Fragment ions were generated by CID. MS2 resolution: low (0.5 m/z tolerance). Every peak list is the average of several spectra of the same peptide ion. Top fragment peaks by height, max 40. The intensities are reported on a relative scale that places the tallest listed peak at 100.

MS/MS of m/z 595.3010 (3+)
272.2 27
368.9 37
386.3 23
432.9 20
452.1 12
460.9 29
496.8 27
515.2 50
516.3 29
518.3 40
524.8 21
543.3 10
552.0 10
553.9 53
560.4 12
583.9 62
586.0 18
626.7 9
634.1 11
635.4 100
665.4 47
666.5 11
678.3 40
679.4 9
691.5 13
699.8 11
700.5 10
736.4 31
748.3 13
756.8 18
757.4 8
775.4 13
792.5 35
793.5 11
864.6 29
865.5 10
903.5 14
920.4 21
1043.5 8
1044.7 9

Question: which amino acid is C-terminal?
Residue: arginine (R).

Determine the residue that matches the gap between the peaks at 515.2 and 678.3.
Delta = 163.1; match: tyrosine (Y) (residue mass 163.1).

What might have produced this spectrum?
1) [+144.1021]-YPIFAQQNYENPR [99%]

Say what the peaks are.
272.2	y2
368.9	b5^2
386.3	y3
432.9	b6^2
460.9	y7^2
496.8	b7^2
515.2	y4
518.3	b3
524.8	y8^2
553.9	b8^2
560.4	y9^2
634.1	y10^2
635.4	b9^2
665.4	b4
666.5	b4 13C
678.3	y5
679.4	y5 13C
699.8	b10^2
736.4	b5
756.8	b11^2
775.4	y6-NH3
792.5	y6
793.5	y6 13C
864.6	b6
865.5	b6 13C
920.4	y7

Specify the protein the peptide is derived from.
Cytochrome f (petA, P56771), residues 36 to 48.

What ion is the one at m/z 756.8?
The ion observed at m/z 756.8 is b11^2. It represents the first 11 residues (YPIFAQQNYEN), charge 2+.

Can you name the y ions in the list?
y2, y3, y4, y5, y6, y7, y8, y9 and y10.